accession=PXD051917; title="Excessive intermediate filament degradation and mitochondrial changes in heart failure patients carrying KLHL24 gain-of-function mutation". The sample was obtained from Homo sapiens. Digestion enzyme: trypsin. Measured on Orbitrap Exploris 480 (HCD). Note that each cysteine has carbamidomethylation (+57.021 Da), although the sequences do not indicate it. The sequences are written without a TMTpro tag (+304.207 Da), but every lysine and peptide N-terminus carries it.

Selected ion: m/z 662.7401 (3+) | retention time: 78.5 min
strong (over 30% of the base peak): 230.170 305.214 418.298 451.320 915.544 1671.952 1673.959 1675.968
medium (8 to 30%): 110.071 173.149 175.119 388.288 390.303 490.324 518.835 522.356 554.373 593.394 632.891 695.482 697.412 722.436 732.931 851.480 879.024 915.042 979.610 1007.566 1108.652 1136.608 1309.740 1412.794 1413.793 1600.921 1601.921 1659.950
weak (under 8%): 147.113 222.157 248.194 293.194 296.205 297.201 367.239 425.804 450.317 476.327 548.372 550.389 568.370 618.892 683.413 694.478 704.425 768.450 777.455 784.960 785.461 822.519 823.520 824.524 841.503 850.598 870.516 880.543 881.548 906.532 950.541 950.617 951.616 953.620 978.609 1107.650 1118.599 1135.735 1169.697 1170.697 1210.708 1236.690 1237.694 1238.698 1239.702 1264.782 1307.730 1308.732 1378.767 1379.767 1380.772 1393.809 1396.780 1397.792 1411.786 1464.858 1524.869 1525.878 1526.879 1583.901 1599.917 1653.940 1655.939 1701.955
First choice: IKEGVEEAAK
How sure: very strong, 99%
Competing matches: none close
Modified residues: only the fixed ones | Molecular formula: C70[13C]21H155N15[15N]6O26 | Share of listed intensity explained: 38% | Bond coverage: 9 of 9 | Protein match: Mitochondrial import inner membrane translocase subunit TIM44 (TIMM44, O43615) | Protein positions: 145-154 | Protein's organism: Homo sapiens | Observed mass: 1985.198 Da
What each peak is: y1 = 451.32 | cleaved tag = 305.21 | b1 = 418.30 | y2 = 522.36 | y3 = 593.39 | a1 = 390.30 | b6²⁺ = 632.89 | b7²⁺ = 697.41 | y5 = 851.48 | b4²⁺ = 518.84 | y4 = 722.44 | y7 = 1007.57 | b8²⁺ = 732.93 | b3²⁺ = 490.32 | y8 = 1136.61 | y9²⁺ M+1 = 785.46 | b9²⁺ = 768.45 | b5²⁺ = 568.37 | y9²⁺ = 784.96 | b6 = 1264.78 | y3²⁺ = 297.20 | b2²⁺ = 425.80 | b2 = 850.60 | b7 = 1393.81 | b8 = 1464.86 | y8-H2O = 1118.60 | y6 = 950.54 | y4-H2O = 704.43 | b5 = 1135.74